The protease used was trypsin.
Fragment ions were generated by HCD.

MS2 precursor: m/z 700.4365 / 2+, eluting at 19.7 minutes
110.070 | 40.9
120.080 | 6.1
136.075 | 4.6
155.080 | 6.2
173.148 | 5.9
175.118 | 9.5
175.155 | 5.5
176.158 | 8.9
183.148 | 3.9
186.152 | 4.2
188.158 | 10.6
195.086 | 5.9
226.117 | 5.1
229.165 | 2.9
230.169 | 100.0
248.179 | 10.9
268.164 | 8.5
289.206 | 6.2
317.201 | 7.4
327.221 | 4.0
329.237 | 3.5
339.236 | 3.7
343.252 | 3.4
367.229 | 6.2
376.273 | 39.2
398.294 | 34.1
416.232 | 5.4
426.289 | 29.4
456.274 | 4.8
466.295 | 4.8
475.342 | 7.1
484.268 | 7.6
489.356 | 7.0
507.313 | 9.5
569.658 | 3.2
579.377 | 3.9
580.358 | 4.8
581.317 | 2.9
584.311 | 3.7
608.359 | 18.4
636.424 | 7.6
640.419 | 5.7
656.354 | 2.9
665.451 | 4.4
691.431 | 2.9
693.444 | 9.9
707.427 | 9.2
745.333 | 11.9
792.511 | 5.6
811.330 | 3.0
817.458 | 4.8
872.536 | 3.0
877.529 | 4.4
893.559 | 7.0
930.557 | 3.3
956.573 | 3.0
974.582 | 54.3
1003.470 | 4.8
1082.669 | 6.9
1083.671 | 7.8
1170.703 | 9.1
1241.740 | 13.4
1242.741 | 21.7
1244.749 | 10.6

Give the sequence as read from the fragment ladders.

The precursor ion at m/z 700.4365 carries charge 2+, so its neutral mass is 1398.858 Da.

y series (read from the C-terminus; start 19.018, water plus a proton):
y1 376.273: +357.255 = K(+229.16)
y2 507.313: +131.040 = M
y3 608.359: +101.046 = T
y4 707.427: +99.068 = V
y6 877.529: +170.102 = a gap that could be A + V, or G + L/I
y7 974.582: +97.053 = P
The whole peptide (MH+) lies 425.28 above the last y ion, matching a gap that could be P + V, after taking off the terminal +229.16

b series, read from the N-terminus, starting from a proton (1.007):
b1 327.221: +326.214 = P with the terminal +229.16
b2 426.289: +99.068 = V
b4 580.358: +154.069 = a gap that could be G + P
b5 693.444: +113.086 = L/I
b6 792.511: +99.067 = V
b7 893.559: +101.048 = T
End of the b ladder to MH+ - H2O: 488.30 = a gap that could be K(+229.16) + M

b 580.358 plus y 877.529 differs from the neutral mass plus two protons by 57.01 = G

With a calculated mass of 1398.867 Da, [TMT6plex]-PVPGLVTMK[TMT6plex] is the matched peptide. The mass differences alone cannot distinguish L from I.

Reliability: confident, 99%
Peak labels:
376.273: y1
507.313: y2
608.359: y3
707.427: y4
877.529: y6
974.582: y7
327.221: b1
426.289: b2
580.358: b4
693.444: b5
792.511: b6
893.559: b7
956.573: y7-H2O
398.294: a2
665.451: a5
691.431: parent-H2O²⁺
268.164: PGL internal
367.229: VPGL internal
230.169: tag ion